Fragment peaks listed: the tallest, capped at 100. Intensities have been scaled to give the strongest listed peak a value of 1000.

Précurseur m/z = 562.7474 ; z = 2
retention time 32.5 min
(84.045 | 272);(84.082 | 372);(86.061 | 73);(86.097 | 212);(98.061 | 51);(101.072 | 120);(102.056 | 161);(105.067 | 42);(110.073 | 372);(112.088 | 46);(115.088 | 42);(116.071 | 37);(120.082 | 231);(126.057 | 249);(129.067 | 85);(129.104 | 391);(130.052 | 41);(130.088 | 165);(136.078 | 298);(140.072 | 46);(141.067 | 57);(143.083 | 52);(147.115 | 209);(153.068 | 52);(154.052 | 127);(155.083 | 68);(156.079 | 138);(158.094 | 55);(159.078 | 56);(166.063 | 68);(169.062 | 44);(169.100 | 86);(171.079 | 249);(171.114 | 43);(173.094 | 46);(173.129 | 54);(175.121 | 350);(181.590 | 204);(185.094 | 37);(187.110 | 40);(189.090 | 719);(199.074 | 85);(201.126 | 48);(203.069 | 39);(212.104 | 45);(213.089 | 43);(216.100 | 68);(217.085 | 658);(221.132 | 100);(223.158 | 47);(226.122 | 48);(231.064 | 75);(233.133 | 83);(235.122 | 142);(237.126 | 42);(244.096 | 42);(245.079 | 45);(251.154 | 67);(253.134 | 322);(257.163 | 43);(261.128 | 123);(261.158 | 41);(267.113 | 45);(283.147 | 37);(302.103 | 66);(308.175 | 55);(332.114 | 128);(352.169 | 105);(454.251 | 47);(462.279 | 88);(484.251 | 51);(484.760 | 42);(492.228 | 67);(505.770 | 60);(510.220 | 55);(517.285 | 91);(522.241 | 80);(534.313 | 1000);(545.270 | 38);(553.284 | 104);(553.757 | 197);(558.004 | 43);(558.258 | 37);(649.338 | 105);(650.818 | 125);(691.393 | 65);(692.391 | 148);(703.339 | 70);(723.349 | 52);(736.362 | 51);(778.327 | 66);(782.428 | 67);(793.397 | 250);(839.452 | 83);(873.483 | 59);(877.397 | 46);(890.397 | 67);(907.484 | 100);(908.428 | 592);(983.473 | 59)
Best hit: SEDGSDPYVR (99%)
Modifications: none; Molecular formula: C46H69N13O20; Monoisotopic mass: 1123.4782 Da; Precursor mass error: +1.8 ppm; Taxon: Homo sapiens; Observed mass: 1123.480 Da; Termini: one end was not made by the enzyme; Order not shown by the fragments: S1-E2, P7-V9
Peak annotations:
- 534.31: y4+
- 189.09: a2+
- 217.09: b2+
- 908.43: y8+
- 175.12: y1+
- 136.08: imm. Y
- 84.05: imm. E-H2O
- 793.40: y7+
- 553.76: precursor-H2O++
- 102.06: imm. E
- 332.11: b3+
- 649.34: y5+
- 517.29: y4-NH3+
- 199.07: b2-H2O+
- 302.10: int. EDG
- 158.09: y1-NH3+
- 736.36: y6+
- 112.09: imm. R-NH3
- 257.16: y2-NH3+

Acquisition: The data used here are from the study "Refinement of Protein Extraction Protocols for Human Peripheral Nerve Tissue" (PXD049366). Sampled organism(s): Homo sapiens. The sample: material: sural nerve tissue, fresh frozen; extract: RIPA buffer then 8 M urea, Bullet Blender; dose: 10000 µg tissue. Peptides were produced with trypsin as the protease. The spectra come from Orbitrap Eclipse, and fragmentation was by HCD.